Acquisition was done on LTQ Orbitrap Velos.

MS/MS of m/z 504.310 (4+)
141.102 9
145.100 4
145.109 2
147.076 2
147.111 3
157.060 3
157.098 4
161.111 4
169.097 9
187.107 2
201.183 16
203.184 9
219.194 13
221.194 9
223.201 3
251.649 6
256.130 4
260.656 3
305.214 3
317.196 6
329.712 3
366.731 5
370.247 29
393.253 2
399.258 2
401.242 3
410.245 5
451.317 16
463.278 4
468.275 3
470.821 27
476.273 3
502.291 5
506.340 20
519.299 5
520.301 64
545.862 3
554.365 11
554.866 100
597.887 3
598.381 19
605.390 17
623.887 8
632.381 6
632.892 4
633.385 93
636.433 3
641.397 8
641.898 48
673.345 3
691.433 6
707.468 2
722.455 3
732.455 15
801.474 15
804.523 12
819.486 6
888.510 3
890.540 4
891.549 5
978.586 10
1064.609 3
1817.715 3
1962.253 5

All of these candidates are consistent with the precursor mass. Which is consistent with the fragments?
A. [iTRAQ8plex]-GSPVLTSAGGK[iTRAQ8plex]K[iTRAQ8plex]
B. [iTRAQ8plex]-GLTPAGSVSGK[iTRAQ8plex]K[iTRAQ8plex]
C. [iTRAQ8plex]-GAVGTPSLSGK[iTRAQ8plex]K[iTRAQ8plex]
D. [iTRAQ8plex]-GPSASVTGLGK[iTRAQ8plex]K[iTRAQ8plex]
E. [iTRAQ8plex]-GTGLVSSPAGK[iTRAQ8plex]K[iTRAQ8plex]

E ([iTRAQ8plex]-GTGLVSSPAGK[iTRAQ8plex]K[iTRAQ8plex]).

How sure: 99%
Assigned peaks: y1 (451.317), y3(2+) (470.821), y4(2+) (506.340), y5(2+) (554.866), y5(3+) (370.247), y6(2+) (598.381), y6(3+) (399.258), y7(2+) (641.898), y8(2+) (691.433), b2 (463.278), b3 (520.301), b4 (633.385), b5 (732.455), b6 (819.486), y7-H2O(2+) (632.892), b3-H2O (502.291), b6-H2O (801.474), b7-H2O (888.510), a4 (605.390), int. PA-CO (141.102), int. PA (169.097), int. VS (187.107), int. SPA (256.130), intact tag (305.214)